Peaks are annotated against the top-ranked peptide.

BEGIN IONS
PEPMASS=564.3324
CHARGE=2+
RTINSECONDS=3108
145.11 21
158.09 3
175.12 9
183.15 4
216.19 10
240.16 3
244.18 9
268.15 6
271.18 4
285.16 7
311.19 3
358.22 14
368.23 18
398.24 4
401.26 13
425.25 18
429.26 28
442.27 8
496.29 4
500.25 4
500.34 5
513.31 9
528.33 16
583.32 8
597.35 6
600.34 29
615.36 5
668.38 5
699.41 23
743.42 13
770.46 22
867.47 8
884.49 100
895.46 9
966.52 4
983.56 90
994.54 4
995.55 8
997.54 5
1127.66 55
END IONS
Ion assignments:
* 175.12 = y1 +R
* 442.27 = y4 +GPI
* 513.31 = y5 +A
* 600.34 = y6 +S
* 699.41 = y7 +V
* 770.46 = y8 +A
* 884.49 = y9 +N
* 244.18 = b1 +(itraq4)-V
* 358.22 = b2 +N
* 429.26 = b3 +A
* 528.33 = b4 +V
* 615.36 = b5 +S
* 743.42 = b7 +AG
* 158.09 = y1-NH3
* 271.18 = y2-NH3
* 368.23 = y3-NH3
* 425.25 = y4-NH3
* 496.29 = y5-NH3
* 583.32 = y6-NH3
* 867.47 = y9-NH3
* 597.35 = b5-H2O
* 668.38 = b6-H2O
* 216.19 = a1
* 401.26 = a3
* 285.16 = int. NAV
* 145.11 = intact tag
Best hit: (itraq4)-VNAVSAGPIR, 99%
Elemental formula: C46[13C]3H86N15[15N]O14
Monoisotopic mass: 1126.6580 Da
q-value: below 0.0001
Protein: Enoyl-[acyl-carrier-protein] reductase [NADH] (DN052_06130, A0A2W1KJR0)
Residues: 185-194
Observed mass: 1126.650 Da
Order taken from the database: P8-I9

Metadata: Sample: Acidithiobacillus ferrooxidans ATCC 53993. Sample details: strain: ATCC 53993; material: cells; itraq mix: control (114), adapted to 100 mM CdSO4 (115), 60 min shock in 75 mM CdSO4 (116). The protease here was trypsin. Instrument = TripleTOF 5600.